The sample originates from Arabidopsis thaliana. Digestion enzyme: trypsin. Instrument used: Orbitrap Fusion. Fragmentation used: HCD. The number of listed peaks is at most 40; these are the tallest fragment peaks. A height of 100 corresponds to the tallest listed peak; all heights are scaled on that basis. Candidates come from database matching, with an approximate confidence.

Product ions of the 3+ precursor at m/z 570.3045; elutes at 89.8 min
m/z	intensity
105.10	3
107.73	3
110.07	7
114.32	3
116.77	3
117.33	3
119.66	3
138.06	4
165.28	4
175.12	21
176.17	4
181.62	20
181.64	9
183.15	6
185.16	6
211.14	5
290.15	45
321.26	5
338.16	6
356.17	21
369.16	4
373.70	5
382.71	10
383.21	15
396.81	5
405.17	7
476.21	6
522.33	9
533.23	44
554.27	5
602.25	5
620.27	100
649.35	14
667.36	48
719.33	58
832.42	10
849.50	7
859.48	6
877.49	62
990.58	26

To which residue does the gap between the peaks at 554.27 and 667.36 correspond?
That is a gap of 113.09, so it matches leucine or isoleucine (L/I) (residue mass 113.08).

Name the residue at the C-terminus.
Arginine, i.e. R.

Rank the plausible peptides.
AFHPTLPLIVSGADDR
Estimated confidence: 99%
Could also be: none close

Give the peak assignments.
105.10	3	n/a
107.73	3	n/a
110.07	7	immonium H
114.32	3	n/a
116.77	3	n/a
117.33	3	n/a
119.66	3	n/a
138.06	4	n/a
165.28	4	n/a
175.12	21	y1
176.17	4	n/a
181.62	20	n/a
181.64	9	n/a
183.15	6	internal-LP-CO
185.16	6	n/a
211.14	5	internal-LP
290.15	45	y2
321.26	5	n/a
338.16	6	b3-H2O
356.17	21	b3
369.16	4	n/a
373.70	5	b7-H2O(2+)
382.71	10	b7(2+)
383.21	15	n/a
396.81	5	n/a
405.17	7	y3
476.21	6	y4
522.33	9	internal-PTLPL
533.23	44	y5
554.27	5	b5
602.25	5	y6-H2O
620.27	100	y6
649.35	14	b6-H2O
667.36	48	b6
719.33	58	y7
832.42	10	y8
849.50	7	a8
859.48	6	b8-H2O
877.49	62	b8
990.58	26	b9